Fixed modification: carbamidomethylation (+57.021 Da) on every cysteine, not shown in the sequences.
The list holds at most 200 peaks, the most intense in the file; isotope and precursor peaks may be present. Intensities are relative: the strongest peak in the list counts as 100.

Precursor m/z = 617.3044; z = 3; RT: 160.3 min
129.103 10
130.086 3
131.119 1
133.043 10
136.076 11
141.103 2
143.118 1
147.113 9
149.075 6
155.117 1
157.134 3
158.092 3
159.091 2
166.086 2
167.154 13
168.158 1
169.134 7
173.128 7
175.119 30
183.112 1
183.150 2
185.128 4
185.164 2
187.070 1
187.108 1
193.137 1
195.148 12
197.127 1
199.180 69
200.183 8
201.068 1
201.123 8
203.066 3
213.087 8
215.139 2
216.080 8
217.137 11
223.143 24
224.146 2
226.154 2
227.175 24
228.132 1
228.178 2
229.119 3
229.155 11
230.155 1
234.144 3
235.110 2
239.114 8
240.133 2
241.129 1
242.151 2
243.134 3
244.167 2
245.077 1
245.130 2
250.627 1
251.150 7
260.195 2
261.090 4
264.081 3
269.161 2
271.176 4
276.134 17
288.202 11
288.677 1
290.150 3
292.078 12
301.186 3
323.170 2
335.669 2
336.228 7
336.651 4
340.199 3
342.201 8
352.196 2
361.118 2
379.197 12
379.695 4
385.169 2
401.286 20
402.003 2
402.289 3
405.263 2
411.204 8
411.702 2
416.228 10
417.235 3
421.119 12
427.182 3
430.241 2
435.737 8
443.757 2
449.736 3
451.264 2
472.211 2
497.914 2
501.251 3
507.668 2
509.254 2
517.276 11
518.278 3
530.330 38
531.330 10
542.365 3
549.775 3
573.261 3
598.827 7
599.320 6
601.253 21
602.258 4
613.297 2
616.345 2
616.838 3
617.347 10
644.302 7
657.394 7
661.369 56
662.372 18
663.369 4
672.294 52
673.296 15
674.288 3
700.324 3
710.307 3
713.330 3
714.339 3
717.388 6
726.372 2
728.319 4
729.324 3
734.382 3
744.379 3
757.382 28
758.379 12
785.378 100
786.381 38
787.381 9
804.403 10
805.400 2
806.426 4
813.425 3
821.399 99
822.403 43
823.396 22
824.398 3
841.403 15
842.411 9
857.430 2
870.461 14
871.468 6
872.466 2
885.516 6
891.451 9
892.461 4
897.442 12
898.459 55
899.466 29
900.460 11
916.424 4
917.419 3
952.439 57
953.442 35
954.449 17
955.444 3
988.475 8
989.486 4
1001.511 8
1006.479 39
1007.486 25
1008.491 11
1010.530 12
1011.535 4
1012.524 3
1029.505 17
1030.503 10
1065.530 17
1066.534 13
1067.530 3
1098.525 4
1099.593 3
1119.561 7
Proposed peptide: GEREEAILMCMEIIR - 99%
Calculated monoisotopic mass: 1848.8896 Da; Precursor error: +1.0 ppm; Share of listed intensity explained: 63%; Species: Homo sapiens; Observed mass: 1848.891 Da; Stretches of unproven order: G1-E2, R3-E4
Peak identities:
133.043: immonium C(cam)
157.134: internal AI-CO
158.092: y1-NH3+
175.119: y1+
185.128: internal AI
187.070: b2+
199.180: internal IL-CO
200.183: internal IL-CO isotope
215.139: internal EI-CO
217.137: internal LM-CO
227.175: internal IL
228.178: internal IL isotope
243.134: internal EI
245.130: internal LM
261.090: internal ME
264.081: internal MC-CO
271.176: y2-NH3+
288.202: y2+
292.078: internal MC
336.651: b6++
401.286: y3+
402.289: y3+ isotope
411.204: y6++
411.702: y6++ isotope
421.119: internal CME
449.736: b8++
472.211: b4+
530.330: y4+
531.330: y4+ isotope
573.261: a5+
601.253: b5+
602.258: b5+ isotope
644.302: a6+
661.369: y5+
662.372: y5+ isotope
663.369: y5+ 2nd isotope
672.294: b6+
673.296: b6+ isotope
757.382: a7+
758.379: a7+ isotope
785.378: b7+
786.381: b7+ isotope
787.381: b7+ 2nd isotope
821.399: y6+
822.403: y6+ isotope
870.461: a8+
871.468: a8+ isotope
872.466: a8+ 2nd isotope
898.459: b8+
899.466: b8+ isotope
952.439: y7+
953.442: y7+ isotope
954.449: y7+ 2nd isotope
955.444: y7+ 3rd isotope
1001.511: a9+
1029.505: b9+
1030.503: b9+ isotope
1065.530: y8+
1066.534: y8+ isotope
1067.530: y8+ 2nd isotope

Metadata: organism=Homo sapiens. The sample: strain: LoVo. Enzyme: trypsin. Which fragmentation method? HCD.